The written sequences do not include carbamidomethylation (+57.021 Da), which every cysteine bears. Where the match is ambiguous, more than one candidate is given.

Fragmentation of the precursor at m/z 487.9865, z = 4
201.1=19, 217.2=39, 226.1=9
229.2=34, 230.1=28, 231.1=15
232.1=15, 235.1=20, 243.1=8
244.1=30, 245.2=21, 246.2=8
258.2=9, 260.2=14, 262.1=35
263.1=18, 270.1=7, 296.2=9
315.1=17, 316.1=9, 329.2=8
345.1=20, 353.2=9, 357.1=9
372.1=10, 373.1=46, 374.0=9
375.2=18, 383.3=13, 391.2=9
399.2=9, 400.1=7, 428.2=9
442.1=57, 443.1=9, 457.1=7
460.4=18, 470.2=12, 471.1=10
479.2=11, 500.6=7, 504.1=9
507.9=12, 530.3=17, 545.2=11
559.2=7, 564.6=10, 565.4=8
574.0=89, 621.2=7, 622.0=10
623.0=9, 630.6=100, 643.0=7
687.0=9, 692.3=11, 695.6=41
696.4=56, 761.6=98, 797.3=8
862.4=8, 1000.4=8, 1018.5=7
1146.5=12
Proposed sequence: GGEAIMMLSFDRHLEDK
Conf.: very high
Next best: nothing close
Modifications: none | Elemental formula: C83H133N23O27S2 | Error: -0.7 ppm | Bond coverage: 12 of 16 | Organism: Bacillus subtilis | Order not fixed by the main ion series: G1-E3, R12-H13, D16-K17
Marked peaks:
201.1=19 "?", 217.2=39 "?", 226.1=9 "b3-H2O"
229.2=34 "?", 230.1=28 "?", 231.1=15 "?"
232.1=15 "?", 235.1=20 "?", 243.1=8 "?"
244.1=30 "b3", 245.2=21 "?", 246.2=8 "?"
258.2=9 "?", 260.2=14 "?", 262.1=35 "y2"
263.1=18 "?", 270.1=7 "?", 296.2=9 "?"
315.1=17 "b4", 316.1=9 "?", 329.2=8 "?"
345.1=20 "?", 353.2=9 "?", 357.1=9 "?"
372.1=10 "?", 373.1=46 "?", 374.0=9 "?"
375.2=18 "?", 383.3=13 "?", 391.2=9 "y3"
399.2=9 "y6++", 400.1=7 "?", 428.2=9 "b5"
442.1=57 "?", 443.1=9 "?", 457.1=7 "y7++"
460.4=18 "?", 470.2=12 "?", 471.1=10 "?"
479.2=11 "?", 500.6=7 "?", 504.1=9 "y4"
507.9=12 "?", 530.3=17 "y8++", 545.2=11 "?"
559.2=7 "b6", 564.6=10 "?", 565.4=8 "?"
574.0=89 "y9++", 621.2=7 "y10-H2O++", 622.0=10 "?"
623.0=9 "?", 630.6=100 "y10++", 643.0=7 "?"
687.0=9 "?", 692.3=11 "?", 695.6=41 "y11++"
696.4=56 "?", 761.6=98 "y12++", 797.3=8 "y6"
862.4=8 "?", 1000.4=8 "?", 1018.5=7 "?"
1146.5=12 "y9"

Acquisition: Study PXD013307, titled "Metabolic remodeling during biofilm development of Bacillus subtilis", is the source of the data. Sample species: Bacillus subtilis subsp. subtilis NCIB 3610 = ATCC 6051 = DSM 10. Sample conditions: strain: NCIB 3610; material: pellicle biofilm cells; time: 28 h. Enzymatic digestion was performed using trypsin. Fragmented using HCD. MS2 resolution: low (0.5 m/z tolerance).